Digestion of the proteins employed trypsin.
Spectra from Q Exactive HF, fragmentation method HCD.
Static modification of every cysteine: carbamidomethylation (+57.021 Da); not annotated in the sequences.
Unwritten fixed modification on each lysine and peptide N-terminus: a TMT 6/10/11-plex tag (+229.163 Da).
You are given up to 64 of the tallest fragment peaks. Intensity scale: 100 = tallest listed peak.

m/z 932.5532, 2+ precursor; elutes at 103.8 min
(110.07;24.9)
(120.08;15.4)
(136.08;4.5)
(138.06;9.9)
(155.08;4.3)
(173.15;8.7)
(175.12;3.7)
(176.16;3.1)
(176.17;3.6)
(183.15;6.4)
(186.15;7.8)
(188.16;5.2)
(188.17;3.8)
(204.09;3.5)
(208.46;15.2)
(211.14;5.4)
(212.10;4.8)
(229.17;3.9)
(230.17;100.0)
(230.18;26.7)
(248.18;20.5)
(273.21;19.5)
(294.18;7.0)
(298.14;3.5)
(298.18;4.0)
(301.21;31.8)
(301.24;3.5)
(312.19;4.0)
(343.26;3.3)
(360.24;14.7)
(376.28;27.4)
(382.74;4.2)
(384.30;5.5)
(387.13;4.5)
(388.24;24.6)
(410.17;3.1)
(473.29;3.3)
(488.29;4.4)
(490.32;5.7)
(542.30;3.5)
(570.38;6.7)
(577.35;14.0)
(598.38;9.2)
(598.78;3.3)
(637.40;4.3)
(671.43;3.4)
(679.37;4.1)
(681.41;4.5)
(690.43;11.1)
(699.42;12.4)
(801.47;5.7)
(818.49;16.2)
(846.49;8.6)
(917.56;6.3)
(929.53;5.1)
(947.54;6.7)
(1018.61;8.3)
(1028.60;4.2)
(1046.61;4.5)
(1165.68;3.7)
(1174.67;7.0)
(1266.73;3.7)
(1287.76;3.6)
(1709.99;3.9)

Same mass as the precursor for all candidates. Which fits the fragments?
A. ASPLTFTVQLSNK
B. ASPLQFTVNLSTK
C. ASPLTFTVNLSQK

Choose A, ASPLTFTVQLSNK. b and y ions matched: 18 for A, 5 for B and 13 for C.

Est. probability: 0.99
Identified fragments:
| m/z | ion |
|---|---|
| 120.08 | imm F |
| 183.15 | internal-PL-CO |
| 211.14 | internal-PL |
| 230.17 | tag ion |
| 273.21 | a1 |
| 294.18 | internal-PLT-H2O |
| 298.18 | internal-SPL |
| 301.21 | b1 |
| 312.19 | internal-PLT |
| 360.24 | a2 |
| 376.28 | y1 |
| 388.24 | b2 |
| 473.29 | y2-NH3 |
| 490.32 | y2 |
| 570.38 | a4 |
| 577.35 | y3 |
| 598.38 | b4 |
| 671.43 | a5 |
| 681.41 | b5-H2O |
| 690.43 | y4 |
| 699.42 | b5 |
| 801.47 | y5-NH3 |
| 818.49 | y5 |
| 846.49 | b6 |
| 917.56 | y6 |
| 929.53 | b7-H2O |
| 947.54 | b7 |
| 1018.61 | y7 |
| 1028.60 | b8-H2O |
| 1046.61 | b8 |
| 1165.68 | y8 |
| 1174.67 | b9 |
| 1266.73 | y9 |
| 1287.76 | b10 |